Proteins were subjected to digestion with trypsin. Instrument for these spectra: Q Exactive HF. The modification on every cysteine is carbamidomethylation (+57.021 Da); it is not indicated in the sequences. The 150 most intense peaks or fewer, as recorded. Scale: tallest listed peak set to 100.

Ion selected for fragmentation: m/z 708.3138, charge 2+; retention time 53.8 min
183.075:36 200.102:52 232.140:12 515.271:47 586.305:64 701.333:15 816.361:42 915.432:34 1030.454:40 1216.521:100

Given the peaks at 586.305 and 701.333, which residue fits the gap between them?
The gap amounts to 115.028; the matching residue is aspartate (D) at residue mass 115.027.

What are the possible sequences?
1. AQGEDVDDAPWGR	99%

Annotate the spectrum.
183.075 -> b2-NH3 | 200.102 -> b2 | 232.140 -> y2 | 515.271 -> y4 | 586.305 -> y5 | 701.333 -> y6 | 816.361 -> y7 | 915.432 -> y8 | 1030.454 -> y9 | 1216.521 -> y11

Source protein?
NAD(P)/FAD-dependent oxidoreductase (F6W70_16345, A0AAD3ZX27, Microbacterium maritypicum), residues 338 to 350; it is shared, with other genes numbering 2.

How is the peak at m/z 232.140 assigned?
m/z 232.140 is labelled y2, which refers to the last 2 residues (GR), charge 1+.

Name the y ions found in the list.
y2, y4, y5, y6, y7, y8, y9 and y11.

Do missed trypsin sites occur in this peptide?
Missed sites: 0.